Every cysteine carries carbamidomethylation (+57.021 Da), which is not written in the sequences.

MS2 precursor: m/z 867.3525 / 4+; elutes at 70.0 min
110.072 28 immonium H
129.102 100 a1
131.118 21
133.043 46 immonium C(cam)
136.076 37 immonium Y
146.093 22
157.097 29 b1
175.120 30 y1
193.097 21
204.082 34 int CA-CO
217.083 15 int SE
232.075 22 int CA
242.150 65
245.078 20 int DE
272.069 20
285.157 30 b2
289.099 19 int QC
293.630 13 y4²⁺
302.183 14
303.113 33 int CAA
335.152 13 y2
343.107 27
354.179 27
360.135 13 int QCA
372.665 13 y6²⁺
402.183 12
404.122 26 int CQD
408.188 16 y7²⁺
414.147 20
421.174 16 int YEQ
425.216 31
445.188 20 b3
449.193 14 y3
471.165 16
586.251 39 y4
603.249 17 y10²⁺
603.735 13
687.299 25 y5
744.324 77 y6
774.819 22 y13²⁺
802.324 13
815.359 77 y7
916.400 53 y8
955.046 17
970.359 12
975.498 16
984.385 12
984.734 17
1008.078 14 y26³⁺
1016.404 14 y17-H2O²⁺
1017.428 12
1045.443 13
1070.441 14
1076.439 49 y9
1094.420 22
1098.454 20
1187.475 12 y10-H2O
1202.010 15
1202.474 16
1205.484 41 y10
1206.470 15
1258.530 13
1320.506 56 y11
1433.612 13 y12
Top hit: (carb)-IQCAAGYEQSEHNVCQDIDECTAGTHNCR, probability 0.70
Precursor neutral mass: 3465.381 Da

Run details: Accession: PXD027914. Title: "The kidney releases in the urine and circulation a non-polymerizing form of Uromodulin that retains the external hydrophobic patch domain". Sample source (organism): Homo sapiens. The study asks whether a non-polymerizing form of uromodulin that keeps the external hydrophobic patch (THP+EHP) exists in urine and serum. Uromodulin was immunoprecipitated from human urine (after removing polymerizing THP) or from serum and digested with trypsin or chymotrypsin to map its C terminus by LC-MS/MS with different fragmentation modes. Experimental condition: material: urine; method: Orbitrap Exploris 480, FAIMS 3 compensation voltages, 180 min gradient. The peptides result from digestion with trypsin. How were the ions fragmented? By HCD.